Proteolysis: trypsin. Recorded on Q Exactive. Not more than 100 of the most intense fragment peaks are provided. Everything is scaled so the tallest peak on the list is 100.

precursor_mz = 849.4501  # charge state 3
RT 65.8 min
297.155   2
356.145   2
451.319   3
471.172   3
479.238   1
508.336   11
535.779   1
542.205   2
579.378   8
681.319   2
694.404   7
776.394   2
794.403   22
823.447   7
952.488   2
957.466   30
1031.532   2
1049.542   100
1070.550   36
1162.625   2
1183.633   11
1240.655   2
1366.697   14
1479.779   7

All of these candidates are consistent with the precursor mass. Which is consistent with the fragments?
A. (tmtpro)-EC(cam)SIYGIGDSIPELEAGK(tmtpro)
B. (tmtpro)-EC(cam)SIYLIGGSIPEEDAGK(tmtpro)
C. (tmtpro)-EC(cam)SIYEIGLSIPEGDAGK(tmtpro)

It is B, (tmtpro)-EC(cam)SIYLIGGSIPEEDAGK(tmtpro). Per candidate, the matched b and y ions number 6 for A, 14 for B and 7 for C.

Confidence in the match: confident, 99%
Ions assigned: y1 +K(tmtpro) = 451.32 | y2 +G = 508.34 | y3 +A = 579.38 | y4 +D = 694.40 | y5 +E = 823.45 | y6 +E = 952.49 | y7 +P = 1049.54 | y8 +I = 1162.63 | b3 +(tmtpro)-EC(cam)S = 681.32 | b4 +I = 794.40 | b5 +Y = 957.47 | b6 +L = 1070.55 | b7 +I = 1183.63 | b8 +G = 1240.66 | y7-H2O = 1031.53 | b4-H2O = 776.39 | b10-H2O = 1366.70 | b11-H2O = 1479.78 | internal-PEE = 356.15 | internal-PEED = 471.17 | internal-PEEDA = 542.21